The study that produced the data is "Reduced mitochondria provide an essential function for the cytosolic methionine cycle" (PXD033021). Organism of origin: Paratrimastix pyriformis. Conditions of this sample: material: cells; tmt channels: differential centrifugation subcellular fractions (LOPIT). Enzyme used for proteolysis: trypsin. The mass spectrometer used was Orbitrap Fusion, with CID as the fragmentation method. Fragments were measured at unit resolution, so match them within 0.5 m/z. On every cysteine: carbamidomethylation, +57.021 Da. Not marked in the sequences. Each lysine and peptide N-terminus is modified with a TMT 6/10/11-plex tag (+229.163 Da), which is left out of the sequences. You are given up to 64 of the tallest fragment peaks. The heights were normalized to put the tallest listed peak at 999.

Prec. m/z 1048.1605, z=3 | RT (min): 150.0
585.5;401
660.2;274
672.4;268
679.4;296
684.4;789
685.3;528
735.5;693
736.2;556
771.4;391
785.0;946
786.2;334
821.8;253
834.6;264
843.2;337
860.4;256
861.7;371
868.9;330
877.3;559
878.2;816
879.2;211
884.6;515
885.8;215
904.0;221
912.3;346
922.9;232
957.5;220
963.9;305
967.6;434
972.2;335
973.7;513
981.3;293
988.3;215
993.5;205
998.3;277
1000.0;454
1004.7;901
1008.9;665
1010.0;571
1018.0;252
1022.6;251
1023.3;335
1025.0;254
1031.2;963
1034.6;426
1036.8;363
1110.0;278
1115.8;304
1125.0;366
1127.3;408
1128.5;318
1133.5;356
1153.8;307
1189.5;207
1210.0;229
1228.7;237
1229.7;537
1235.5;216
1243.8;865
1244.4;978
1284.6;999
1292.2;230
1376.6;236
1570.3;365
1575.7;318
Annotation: y9 at 877.3, y11 +SY at 1127.3, b3 +NQL at 585.5, b4 +V at 684.4, b5 +S at 771.4, b6 +L at 884.6, b9 +SEQ at 1228.7, b14++ at 922.9, b16++ +AT at 1008.9, b18++ +SY at 1133.5, y9-NH3 at 860.4, b20-H2O++ at 1210.0
Match: NQLVSLSEQQLVDCATSYGNEGCNGGL 90%
PTMs: only the fixed ones; Elemental formula: C126[13C]4H209N36[15N]O49S2; Intensity explained: 19%; Bonds covered: 8 of 26; Protein: Cysteine proteinase 3 (PAPYR_4422, A0ABQ8UKC4); Protein's organism: Paratrimastix pyriformis; Precursor neutral mass: 3141.460 Da; Peptide ends: one end was not made by the enzyme; Residues whose order the peaks leave open: N1-L3, S7-Q9, Q10-C14, A15-T16, S17-Y18, G19-L27